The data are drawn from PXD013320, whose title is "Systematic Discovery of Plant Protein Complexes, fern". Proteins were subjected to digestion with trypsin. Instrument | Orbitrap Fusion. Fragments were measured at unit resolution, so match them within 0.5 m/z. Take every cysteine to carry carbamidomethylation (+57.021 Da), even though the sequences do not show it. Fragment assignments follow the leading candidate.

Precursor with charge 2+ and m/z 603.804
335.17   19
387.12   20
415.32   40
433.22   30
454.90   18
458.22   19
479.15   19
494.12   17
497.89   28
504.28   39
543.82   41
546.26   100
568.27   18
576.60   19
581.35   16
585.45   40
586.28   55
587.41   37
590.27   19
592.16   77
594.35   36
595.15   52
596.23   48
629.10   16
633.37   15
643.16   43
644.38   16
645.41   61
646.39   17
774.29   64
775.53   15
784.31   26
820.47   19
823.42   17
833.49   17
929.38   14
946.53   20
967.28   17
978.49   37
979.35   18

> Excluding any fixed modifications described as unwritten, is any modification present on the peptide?
No reportable modification.

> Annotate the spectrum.
| m/z | ion |
|---|---|
| 433.22 | y3 or b4 |
| 546.26 | y4 |
| 595.15 | prec-H2O(2+) |
| 633.37 | a6 |
| 645.41 | y5 |
| 646.39 | y5 iso1 |
| 774.29 | y6 or b7 |
| 978.49 | y8 |
| 979.35 | y8 iso1 |

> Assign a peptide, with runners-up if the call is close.
EVGFEVLEER (very strong, 99%)

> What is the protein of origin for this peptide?
SAM-dependent methyltransferase Erg6/SMT-type domain-containing protein (KP509_09G002700, A0A8T2U3H7), residues 293 to 302; number of other genes with the same peptide: 1.

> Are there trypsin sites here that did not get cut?
It has none.

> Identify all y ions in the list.
y4, y5 and y8.

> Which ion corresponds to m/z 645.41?
m/z 645.41 is labelled y5, which refers to the last 5 residues (VLEER), charge 1+.